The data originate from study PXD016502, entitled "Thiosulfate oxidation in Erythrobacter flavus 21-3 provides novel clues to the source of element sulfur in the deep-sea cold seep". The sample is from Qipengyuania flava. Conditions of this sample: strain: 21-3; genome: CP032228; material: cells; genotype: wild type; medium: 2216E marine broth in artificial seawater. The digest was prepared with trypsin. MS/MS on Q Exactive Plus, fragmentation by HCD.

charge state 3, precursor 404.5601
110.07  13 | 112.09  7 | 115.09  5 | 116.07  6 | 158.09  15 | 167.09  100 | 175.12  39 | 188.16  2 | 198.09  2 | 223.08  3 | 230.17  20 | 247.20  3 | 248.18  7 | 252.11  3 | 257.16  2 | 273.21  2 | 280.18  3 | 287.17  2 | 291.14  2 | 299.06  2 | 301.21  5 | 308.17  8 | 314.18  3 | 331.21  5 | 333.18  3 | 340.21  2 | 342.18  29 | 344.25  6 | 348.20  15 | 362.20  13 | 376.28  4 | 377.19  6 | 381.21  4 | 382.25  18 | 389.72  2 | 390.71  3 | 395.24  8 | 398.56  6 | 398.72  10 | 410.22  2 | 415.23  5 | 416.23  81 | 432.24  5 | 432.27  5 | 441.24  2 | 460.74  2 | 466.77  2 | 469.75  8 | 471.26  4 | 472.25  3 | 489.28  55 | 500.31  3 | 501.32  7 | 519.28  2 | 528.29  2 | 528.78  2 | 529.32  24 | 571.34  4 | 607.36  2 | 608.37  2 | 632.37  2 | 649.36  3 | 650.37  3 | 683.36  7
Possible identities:
* (+229.16)-ADLH(+57.02)GTGVR - 90%
Chemical formula: C48[13C]4H87N16[15N]O16
Monoisotopic mass: 1210.6621 Da
Precursor error: -3.0 ppm
Intensity explained: 61%
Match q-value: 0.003
Order not shown by the fragments: none
Annotated peaks: imm H 110.07 | imm R-NH3 112.09 | y1-NH3 158.09 | y1 175.12 | cleaved tag 230.17 | internal H(+57.02)G 252.11 | y2-NH3 257.16 | a1 273.21 | internal LH(+57.02)-CO 280.18 | b1 301.21 | internal LH(+57.02) 308.17 | y3-NH3 314.18 | y3 331.21 | y6-H2O^2 333.18 | y6^2 342.18 | b4^2 362.20 | y7-H2O^2 389.72 | b5^2 390.71 | prec-H2O^3 398.56 | y7^2 398.72 | y4-NH3 415.23 | b2 416.23 | b6^2 441.24 | b7-H2O^2 460.74 | b7^2 469.75 | y5-NH3 472.25 | y5 489.28 | a3 501.32 | b8^2 519.28 | b3 529.32 | y6 683.36